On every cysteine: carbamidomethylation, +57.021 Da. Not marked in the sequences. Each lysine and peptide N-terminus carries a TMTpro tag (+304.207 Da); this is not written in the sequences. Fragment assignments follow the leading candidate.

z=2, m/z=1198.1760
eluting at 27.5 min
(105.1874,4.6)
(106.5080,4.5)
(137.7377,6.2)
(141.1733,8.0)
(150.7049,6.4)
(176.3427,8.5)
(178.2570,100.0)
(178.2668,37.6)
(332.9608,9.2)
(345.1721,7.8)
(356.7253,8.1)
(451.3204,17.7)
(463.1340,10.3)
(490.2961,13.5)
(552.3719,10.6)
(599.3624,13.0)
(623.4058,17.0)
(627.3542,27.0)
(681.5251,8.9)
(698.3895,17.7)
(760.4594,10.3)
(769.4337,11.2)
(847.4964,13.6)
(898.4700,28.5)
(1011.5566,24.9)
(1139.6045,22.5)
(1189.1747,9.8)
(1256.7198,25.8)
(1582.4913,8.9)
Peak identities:
y1 +K	451.3204
y2 +T	552.3719
y3 +A	623.4058
y4 +H	760.4594
y5 +S	847.4964
y9	1256.7198
b2 +GQ	490.2961
b3 +H	627.3542
b4 +A	698.3895
b5 +A	769.4337
b6 +E	898.4700
b7 +I	1011.5566
b8 +Q	1139.6045
a3	599.3624
precursor-H2O++	1189.1747
Top hit: GQHAAEIQPLAQSHATK (confidence 0.99)
Modified residues: only the fixed ones
Calculated monoisotopic mass: 2394.3265 Da
Error: +4.6 ppm
Cleavages seen: 12 of 16
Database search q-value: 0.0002
Neutral mass: 2394.337 Da

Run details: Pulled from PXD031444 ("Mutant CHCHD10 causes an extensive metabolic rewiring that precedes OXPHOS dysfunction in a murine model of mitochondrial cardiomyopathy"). Sample origin: Mus musculus. Sample conditions: material: heart. Cleavage enzyme: trypsin. Fragmentation by HCD; spectra measured on Orbitrap Fusion Lumos.